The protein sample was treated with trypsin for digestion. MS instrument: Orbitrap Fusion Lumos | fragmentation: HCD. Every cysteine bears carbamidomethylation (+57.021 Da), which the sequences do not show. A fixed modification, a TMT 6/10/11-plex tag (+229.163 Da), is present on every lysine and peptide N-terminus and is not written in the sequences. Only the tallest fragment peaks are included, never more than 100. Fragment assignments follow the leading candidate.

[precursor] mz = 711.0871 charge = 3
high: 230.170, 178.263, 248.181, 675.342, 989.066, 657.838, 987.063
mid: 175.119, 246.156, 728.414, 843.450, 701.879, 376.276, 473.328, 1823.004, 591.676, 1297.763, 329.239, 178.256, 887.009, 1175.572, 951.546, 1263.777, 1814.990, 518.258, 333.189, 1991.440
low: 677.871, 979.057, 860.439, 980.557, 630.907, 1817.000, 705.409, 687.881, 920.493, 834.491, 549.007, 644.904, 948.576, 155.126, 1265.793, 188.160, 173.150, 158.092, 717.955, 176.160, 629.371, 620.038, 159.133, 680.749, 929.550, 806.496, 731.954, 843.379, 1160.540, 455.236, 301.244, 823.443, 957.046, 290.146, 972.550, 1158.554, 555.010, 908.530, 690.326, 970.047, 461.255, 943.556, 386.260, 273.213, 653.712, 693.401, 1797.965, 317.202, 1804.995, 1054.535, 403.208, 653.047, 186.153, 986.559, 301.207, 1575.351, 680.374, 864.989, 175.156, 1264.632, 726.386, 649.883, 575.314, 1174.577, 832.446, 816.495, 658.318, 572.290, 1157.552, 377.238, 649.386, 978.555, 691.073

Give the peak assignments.
175.12: y_1 +R; 246.16: y_2 +A; 843.45: y_7; 1297.76: y_9 +PK; 649.39: y_9^2; 317.20: b_1 +S; 834.49: b_3 +CK; 644.90: b_5^2 +PK; 887.01: b_9^2; 943.56: b_10^2 +L; 158.09: y_1-NH3; 806.50: a_3; 705.41: parent-NH3^3; 230.17: tag ion; 649.88: y_9^2 isotope

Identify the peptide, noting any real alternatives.
SCKPKPICNLAR [near certain, 99%]

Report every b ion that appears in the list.
b1, b3, b5, b9 and b10.

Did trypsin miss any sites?
There are none.

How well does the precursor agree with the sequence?
Calc. m/z 711.0864, error +1.0 ppm.